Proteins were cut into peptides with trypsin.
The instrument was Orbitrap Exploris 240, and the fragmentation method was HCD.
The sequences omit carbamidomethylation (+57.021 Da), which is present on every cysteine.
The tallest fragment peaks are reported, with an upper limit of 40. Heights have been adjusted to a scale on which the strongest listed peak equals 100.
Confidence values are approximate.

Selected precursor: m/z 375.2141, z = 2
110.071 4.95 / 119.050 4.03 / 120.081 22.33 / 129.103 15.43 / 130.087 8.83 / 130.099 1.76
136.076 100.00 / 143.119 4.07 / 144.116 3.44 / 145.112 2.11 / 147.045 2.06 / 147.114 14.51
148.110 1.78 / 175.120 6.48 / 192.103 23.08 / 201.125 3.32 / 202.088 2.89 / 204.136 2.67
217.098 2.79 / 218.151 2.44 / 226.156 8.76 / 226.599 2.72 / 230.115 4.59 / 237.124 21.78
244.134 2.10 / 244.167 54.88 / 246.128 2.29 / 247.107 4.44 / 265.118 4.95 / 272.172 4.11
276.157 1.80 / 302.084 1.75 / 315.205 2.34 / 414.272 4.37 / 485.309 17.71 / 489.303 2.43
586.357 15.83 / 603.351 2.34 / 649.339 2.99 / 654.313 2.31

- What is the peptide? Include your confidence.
  YTAGLPK - 99%

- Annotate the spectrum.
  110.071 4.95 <?> / 119.050 4.03 <?> / 120.081 22.33 <?> / 129.103 15.43 <y1-H2O> / 130.087 8.83 <y1-NH3> / 130.099 1.76 <?>
136.076 100.00 <Y immonium> / 143.119 4.07 <?> / 144.116 3.44 <?> / 145.112 2.11 <?> / 147.045 2.06 <?> / 147.114 14.51 <y1>
148.110 1.78 <?> / 175.120 6.48 <?> / 192.103 23.08 <?> / 201.125 3.32 <?> / 202.088 2.89 <?> / 204.136 2.67 <?>
217.098 2.79 <?> / 218.151 2.44 <?> / 226.156 8.76 <y2-H2O> / 226.599 2.72 <?> / 230.115 4.59 <TAG internal> / 237.124 21.78 <a2>
244.134 2.10 <?> / 244.167 54.88 <y2> / 246.128 2.29 <?> / 247.107 4.44 <b2-H2O> / 265.118 4.95 <b2> / 272.172 4.11 <?>
276.157 1.80 <?> / 302.084 1.75 <?> / 315.205 2.34 <?> / 414.272 4.37 <y4> / 485.309 17.71 <y5> / 489.303 2.43 <?>
586.357 15.83 <y6> / 603.351 2.34 <?> / 649.339 2.99 <?> / 654.313 2.31 <?>

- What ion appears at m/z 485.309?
  m/z 485.309, ion y5, the last 5 residues (AGLPK), charge 1+.

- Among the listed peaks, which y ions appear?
  y1, y2, y4, y5 and y6.